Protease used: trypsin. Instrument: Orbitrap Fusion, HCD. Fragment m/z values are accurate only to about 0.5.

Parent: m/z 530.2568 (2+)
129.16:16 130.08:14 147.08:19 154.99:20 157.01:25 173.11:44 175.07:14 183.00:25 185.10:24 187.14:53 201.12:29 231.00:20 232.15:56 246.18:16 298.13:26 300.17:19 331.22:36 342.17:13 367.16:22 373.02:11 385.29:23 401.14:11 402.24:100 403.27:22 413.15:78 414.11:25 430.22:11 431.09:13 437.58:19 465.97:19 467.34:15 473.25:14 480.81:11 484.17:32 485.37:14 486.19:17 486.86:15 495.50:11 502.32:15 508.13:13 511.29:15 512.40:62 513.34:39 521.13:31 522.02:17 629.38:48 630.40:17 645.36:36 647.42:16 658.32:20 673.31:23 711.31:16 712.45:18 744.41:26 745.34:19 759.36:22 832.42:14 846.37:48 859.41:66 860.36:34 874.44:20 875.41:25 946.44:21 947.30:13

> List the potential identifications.
EADDVQAVGR [99%]

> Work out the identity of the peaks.
a2	173.11
y1	175.07
b2-H2O	183.00
b2	201.12
y2	232.15
b3-H2O	298.13
y3	331.22
y4	402.24
y4+i	403.27
b4-H2O	413.15
b4-H2O+i	414.11
y8^2	430.22
b4	431.09
y9^2	465.97
precursor-H2O^2	521.13
y6	629.38
y6+i	630.40
b6	658.32
b7-H2O	711.31
y7	744.41
y8	859.41
y8+i	860.36

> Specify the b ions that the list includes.
b2, b4 and b6.

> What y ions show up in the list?
y1, y2, y3, y4, y6, y7, y8 and y9.